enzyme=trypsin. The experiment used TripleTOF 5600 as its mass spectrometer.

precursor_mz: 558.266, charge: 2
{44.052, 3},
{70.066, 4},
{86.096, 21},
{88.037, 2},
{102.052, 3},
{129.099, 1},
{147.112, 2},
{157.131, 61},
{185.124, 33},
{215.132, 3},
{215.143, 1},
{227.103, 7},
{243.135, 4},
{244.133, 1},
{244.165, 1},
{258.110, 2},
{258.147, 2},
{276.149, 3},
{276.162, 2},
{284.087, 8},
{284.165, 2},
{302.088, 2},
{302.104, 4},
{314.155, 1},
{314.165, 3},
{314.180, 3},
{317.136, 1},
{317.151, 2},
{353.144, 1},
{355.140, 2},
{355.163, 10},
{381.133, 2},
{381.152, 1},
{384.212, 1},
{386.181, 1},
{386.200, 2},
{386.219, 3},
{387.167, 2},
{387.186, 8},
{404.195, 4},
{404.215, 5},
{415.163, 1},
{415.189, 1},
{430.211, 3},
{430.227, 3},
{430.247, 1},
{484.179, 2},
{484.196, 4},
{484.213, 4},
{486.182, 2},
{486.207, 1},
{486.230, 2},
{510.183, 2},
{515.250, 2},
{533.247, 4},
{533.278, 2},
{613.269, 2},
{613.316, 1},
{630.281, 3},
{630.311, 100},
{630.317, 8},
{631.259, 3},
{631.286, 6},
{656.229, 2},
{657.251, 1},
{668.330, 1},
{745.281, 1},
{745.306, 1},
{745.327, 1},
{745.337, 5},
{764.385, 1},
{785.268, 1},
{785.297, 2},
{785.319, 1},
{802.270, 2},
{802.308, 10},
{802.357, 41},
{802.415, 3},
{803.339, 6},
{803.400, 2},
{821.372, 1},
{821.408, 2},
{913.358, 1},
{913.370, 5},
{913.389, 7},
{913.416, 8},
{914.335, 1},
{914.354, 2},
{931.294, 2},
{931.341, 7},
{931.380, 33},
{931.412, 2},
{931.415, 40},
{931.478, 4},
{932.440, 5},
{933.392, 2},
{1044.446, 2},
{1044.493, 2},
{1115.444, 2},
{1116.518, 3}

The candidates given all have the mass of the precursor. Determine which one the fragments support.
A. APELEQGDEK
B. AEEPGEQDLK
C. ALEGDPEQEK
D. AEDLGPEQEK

C, which is ALEGDPEQEK. Counting the matched b and y ions gives 5 for A, 4 for B, 12 for C and 7 for D.

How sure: confident, 99%
Interpreted peaks:
ion	m/z
imm P	70.07
imm L/I	86.10
imm D	88.04
imm E	102.05
y1-H2O	129.10
y1	147.11
a2	157.13
b2	185.12
LE-CO internal	215.14
PE internal	227.10
LE internal	243.14
EQ internal	258.11
y2-H2O	258.15
y2	276.15
EGD-H2O internal	284.09
EGD internal	302.10
b3	314.17
PEQ internal	355.16
y3-H2O	386.20
y3-NH3	387.19
y3	404.22
LEGD internal	415.19
b5	486.23
y4-H2O	515.25
y4	533.25
y5-NH3	613.27
y5	630.31
y6	745.34
y7-NH3	785.32
y7	802.36
y8-H2O	913.39
y8-NH3	914.35
y8	931.41
y9	1044.49